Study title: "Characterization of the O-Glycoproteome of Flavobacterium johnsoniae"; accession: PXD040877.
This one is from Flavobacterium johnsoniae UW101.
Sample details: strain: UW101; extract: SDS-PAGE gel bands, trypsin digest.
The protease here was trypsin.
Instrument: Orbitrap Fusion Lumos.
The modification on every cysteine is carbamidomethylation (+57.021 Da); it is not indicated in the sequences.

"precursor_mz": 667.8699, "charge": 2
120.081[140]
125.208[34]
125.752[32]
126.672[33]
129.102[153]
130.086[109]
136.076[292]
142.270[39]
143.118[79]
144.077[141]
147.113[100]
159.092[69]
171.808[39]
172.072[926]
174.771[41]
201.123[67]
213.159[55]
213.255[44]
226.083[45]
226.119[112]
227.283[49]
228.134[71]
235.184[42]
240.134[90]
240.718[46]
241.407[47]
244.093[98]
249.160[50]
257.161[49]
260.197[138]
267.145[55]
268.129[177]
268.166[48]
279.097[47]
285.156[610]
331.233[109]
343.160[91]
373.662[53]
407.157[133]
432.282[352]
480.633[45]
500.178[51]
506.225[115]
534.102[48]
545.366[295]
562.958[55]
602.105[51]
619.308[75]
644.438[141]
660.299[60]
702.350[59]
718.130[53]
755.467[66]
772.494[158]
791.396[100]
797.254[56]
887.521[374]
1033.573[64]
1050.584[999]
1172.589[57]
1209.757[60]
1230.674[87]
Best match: NGIYDQVITALK (high)
Elemental formula: C60H99N15O19 | Theoretical neutral mass: 1333.7242 Da | Error: +0.8 ppm | Explained intensity: 73% | From protein: Iron-containing alcohol dehydrogenase (Fjoh_0760, A5FLW9) | Residues: 44-55 | Organism: Flavobacterium johnsoniae | Observed mass: 1333.725 Da | Order not shown by the fragments: N1-G2
Fragment annotation: 129.102 is y1-H2O, 130.086 is y1-NH3, 136.076 is Imm-Y, 144.077 is a2, 147.113 is y1, 172.072 is b2, 213.159 is int. VI, 228.134 is int. QV, 244.093 is int. DQ, 257.161 is a3, 260.197 is y2, 267.145 is b3-H2O, 268.129 is b3-NH3, 279.097 is int. YD, 285.156 is b3, 331.233 is y3, 343.160 is int. DQV, 407.157 is int. YDQ, 432.282 is y4, 506.225 is int. YDQV, 545.366 is y5, 644.438 is y6, 755.467 is y7-NH3, 772.494 is y7, 887.521 is y8, 1050.584 is y9